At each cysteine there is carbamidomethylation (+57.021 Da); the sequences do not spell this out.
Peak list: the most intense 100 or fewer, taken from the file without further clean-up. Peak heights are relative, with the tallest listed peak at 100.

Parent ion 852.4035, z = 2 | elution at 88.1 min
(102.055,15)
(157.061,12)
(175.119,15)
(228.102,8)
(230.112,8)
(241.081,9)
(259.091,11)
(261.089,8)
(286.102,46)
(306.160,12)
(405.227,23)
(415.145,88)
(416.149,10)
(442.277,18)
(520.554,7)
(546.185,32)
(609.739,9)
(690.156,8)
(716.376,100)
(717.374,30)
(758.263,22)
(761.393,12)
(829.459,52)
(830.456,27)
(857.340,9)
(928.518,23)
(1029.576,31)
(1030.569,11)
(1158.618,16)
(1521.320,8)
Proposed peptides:
#1 (+27.99)-GAEEMETVIPVDVMR 0.90
Calculated mass: 1702.7906 Da
Mass error: +1.1 ppm
Bonds covered: 10 of 14
Protein: Parkinson disease protein 7 (PARK7, Q99497)
Protein positions: 13-27
Neutral mass: 1702.792 Da
Order not shown by the fragments: G1-A2, T7-V8, P10-D12
Fragment annotation:
102.055  imm. E
157.061  b2
175.119  y1
241.081  int. EE-H2O
259.091  int. EE
261.089  int. EM
286.102  b3
306.160  y2
405.227  y3
415.145  b4
416.149  b4 M+1
546.185  b5
716.376  y6
717.374  y6 M+1
758.263  b7-H2O
829.459  y7
830.456  y7 M+1
857.340  b8-H2O
1029.576  y9
1158.618  y10

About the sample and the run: Source species: Homo sapiens. The digestion used trypsin. Setup: Q Exactive Plus, HCD.